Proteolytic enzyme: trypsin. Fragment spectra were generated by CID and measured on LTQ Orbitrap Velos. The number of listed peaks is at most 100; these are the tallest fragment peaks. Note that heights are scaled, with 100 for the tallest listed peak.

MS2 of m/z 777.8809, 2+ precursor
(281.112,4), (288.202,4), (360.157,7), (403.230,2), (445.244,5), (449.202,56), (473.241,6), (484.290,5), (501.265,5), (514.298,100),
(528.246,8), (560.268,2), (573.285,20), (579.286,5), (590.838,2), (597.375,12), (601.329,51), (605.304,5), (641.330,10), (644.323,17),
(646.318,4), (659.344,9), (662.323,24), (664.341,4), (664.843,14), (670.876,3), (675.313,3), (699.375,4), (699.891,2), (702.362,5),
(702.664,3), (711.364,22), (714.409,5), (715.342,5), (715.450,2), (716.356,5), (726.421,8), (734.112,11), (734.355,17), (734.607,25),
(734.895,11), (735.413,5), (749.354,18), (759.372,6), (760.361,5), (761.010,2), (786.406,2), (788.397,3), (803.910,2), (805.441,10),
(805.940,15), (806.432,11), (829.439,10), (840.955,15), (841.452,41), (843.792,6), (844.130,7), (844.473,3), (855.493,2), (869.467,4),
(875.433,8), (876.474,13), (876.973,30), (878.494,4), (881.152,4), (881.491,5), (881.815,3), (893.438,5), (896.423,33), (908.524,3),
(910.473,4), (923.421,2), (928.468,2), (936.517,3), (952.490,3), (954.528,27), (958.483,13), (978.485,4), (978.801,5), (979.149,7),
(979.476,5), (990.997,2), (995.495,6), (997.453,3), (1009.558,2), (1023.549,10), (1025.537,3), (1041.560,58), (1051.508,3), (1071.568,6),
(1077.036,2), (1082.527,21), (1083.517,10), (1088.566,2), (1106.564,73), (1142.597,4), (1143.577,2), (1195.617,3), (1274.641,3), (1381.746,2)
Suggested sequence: MDLISVFSGRPAFD
Reliability: 0.99
Modifications: none
Chemical formula: C70H107N17O21S
Theoretical neutral mass: 1553.7548 Da
Error: -4.9 ppm
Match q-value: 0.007
Neutral mass: 1553.747 Da
Residues the ladder does not order: M1-L3, P11-A12
Annotated peaks: 281.112 = y2, 360.157 = b3, 445.244 = a4, 449.202 = y4, 473.241 = b4, 560.268 = b5, 605.304 = y5, 641.330 = b6-H2O, 644.323 = y6-H2O, 659.344 = b6, 662.323 = y6, 702.362 = b13-H2O++, 711.364 = b13++, 749.354 = y7, 788.397 = b7-H2O, 875.433 = b8-H2O, 893.438 = b8, 896.423 = y8, 995.495 = y9, 1082.527 = y10, 1088.566 = b10-H2O, 1106.564 = b10, 1195.617 = y11, 1274.641 = b12